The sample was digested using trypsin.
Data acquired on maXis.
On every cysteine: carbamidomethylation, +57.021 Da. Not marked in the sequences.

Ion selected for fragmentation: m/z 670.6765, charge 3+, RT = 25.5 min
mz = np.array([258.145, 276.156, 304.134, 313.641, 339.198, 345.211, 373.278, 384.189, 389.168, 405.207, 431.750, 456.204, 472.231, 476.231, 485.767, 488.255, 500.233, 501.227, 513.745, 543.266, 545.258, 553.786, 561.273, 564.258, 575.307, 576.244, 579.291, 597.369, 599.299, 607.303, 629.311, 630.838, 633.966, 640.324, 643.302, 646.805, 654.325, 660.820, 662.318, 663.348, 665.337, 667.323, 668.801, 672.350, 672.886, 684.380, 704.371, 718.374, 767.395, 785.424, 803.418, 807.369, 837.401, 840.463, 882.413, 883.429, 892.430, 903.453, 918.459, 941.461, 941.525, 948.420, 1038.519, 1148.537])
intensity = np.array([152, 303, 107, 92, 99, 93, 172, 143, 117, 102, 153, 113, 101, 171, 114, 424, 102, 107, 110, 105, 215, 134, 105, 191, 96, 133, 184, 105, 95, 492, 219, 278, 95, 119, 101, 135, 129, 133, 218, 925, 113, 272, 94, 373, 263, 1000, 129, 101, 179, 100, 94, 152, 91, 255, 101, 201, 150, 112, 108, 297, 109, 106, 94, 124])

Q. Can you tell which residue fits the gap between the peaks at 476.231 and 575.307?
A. Difference 99.076, in line with valine (V) (residue mass 99.068).

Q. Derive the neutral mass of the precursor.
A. In daltons, 2009.008, from (m/z − 1.00728) × 3.

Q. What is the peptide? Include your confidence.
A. KVQQLQHDEESLVAEEK (near certain)

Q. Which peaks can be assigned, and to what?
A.
mz,ion
276.156,y2
941.461,y16++
883.429,y15-NH3++
476.231,y4
431.750,b7++
258.145,y2-H2O
553.786,b9++
1148.537,y10
597.369,b5
718.374,b12++
643.302,y11++
339.198,b3-NH3
575.307,y5
803.418,b14++

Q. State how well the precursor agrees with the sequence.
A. The calculated m/z is 670.6761, so the error is +0.6 ppm.

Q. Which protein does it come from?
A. (thale cress) hypothetical protein (AT9943_LOCUS8862, A0A7G2EFB2), residues 255 to 271; number of other genes with the same peptide: 4.